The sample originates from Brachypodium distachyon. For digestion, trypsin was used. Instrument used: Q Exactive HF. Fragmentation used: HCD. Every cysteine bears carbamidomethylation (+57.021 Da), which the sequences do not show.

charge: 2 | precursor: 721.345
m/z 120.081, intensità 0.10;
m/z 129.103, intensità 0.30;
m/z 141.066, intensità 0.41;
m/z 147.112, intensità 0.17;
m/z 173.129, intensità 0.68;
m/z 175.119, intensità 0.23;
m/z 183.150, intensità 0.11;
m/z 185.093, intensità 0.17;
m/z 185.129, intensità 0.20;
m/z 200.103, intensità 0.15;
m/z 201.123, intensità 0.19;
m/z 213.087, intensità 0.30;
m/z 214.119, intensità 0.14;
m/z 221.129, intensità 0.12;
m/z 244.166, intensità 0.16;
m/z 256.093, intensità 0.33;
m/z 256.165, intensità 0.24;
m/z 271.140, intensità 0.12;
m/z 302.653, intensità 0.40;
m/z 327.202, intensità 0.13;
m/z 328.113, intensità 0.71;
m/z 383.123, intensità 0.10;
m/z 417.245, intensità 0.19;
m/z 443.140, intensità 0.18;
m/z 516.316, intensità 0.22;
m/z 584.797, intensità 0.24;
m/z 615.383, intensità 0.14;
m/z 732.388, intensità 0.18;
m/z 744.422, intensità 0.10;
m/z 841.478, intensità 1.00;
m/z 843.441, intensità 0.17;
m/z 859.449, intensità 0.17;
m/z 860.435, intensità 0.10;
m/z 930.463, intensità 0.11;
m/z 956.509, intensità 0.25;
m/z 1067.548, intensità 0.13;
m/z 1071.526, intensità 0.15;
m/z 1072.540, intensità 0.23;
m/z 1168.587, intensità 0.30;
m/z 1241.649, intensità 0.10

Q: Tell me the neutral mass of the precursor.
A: Applying (m/z − 1.00728) × 2 yields 1440.675 Da.

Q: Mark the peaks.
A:
- b2-H2O, 141.066
- y1, 175.119
- b3-H2O, 256.093
- internal DPD, 328.113
- y3, 417.245
- internal DPDD, 443.140
- y4, 516.316
- y10^2, 584.797
- y5, 615.383
- y6, 744.422
- y7, 841.478
- y8, 956.509
- y9, 1071.526
- y10, 1168.587

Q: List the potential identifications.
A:
1. GTDPDDPEVVLER	99%

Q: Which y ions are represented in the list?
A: y1, y3, y4, y5, y6, y7, y8, y9 and y10.

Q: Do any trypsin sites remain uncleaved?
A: Missed cleavages: none.

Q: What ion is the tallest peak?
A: m/z 841.478 represents y7, namely the last 7 residues (PEVVLER), charge 1+.